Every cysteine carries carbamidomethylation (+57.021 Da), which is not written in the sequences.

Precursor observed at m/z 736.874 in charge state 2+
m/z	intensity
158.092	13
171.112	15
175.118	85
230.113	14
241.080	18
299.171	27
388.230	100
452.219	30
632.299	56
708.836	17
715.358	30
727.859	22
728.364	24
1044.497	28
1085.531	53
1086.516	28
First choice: LGQLTGRDEDNVR (0.99)
PTMs: none | Molecular formula: C59H101N21O23 | Monoisotopic mass: 1471.7379 Da | Cleavages seen: 6 of 12 | Species: Ruegeria pomeroyi | Observed mass: 1471.733 Da
Fragment ions: 388.230 = y3, 175.118 = y1, 632.299 = y5, 1085.531 = b10, 452.219 = y7^2, 299.171 = b3, 728.364 = precursor-NH3^2, 171.112 = b2, 158.092 = y1-NH3

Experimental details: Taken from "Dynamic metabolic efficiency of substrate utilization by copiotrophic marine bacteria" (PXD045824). Organisms in this study: Alteromonas macleodii and Ruegeria pomeroyi DSS-3. Peptides were generated by digestion with trypsin. Note that the instrument was Orbitrap Fusion.